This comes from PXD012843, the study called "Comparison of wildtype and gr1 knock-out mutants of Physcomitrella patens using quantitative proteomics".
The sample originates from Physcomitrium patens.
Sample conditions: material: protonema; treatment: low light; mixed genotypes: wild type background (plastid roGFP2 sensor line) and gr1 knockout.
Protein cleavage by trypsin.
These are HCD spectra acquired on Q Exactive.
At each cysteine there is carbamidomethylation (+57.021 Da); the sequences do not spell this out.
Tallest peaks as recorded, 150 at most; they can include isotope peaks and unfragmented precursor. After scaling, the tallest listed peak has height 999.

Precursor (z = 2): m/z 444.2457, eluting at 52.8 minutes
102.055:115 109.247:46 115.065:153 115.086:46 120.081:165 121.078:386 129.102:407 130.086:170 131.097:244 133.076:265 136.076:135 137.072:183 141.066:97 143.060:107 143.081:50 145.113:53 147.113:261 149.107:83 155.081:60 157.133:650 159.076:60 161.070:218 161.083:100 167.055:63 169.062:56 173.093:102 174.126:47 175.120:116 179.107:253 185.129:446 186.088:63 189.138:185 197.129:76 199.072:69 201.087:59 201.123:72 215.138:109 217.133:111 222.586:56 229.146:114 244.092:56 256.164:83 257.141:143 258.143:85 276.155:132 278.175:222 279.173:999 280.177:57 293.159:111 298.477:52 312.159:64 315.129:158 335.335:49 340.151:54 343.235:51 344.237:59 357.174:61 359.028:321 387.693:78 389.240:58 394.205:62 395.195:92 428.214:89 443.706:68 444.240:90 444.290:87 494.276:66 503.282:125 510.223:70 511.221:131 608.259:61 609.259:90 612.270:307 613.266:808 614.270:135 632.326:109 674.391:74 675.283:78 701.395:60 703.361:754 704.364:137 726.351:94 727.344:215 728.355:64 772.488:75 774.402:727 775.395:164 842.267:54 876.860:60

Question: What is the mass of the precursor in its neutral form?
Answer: Evaluating 2 × (m/z − 1.00728) gives 886.477 Da.

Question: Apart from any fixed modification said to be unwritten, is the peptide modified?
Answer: None to report.

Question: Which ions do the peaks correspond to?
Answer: y1+ at 147.113 | y2+ at 276.155 | y3+ at 389.240 | y4+ at 503.282 | y5+ at 632.326 | y6+ at 703.361 | y7+ at 774.402 | b2+ at 185.129 | b3+ at 256.164 | y1-H2O+ at 129.102 | y1-NH3+ at 130.086 | y2-H2O+ at 258.143 | a2+ at 157.133 | internal AEN at 315.129 | internal ENL at 357.174 | internal AENL at 428.214 | immonium E at 102.055 | y6+ isotope at 704.364

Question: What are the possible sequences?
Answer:
  LAAENLEK 99%

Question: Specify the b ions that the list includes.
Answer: b2 and b3.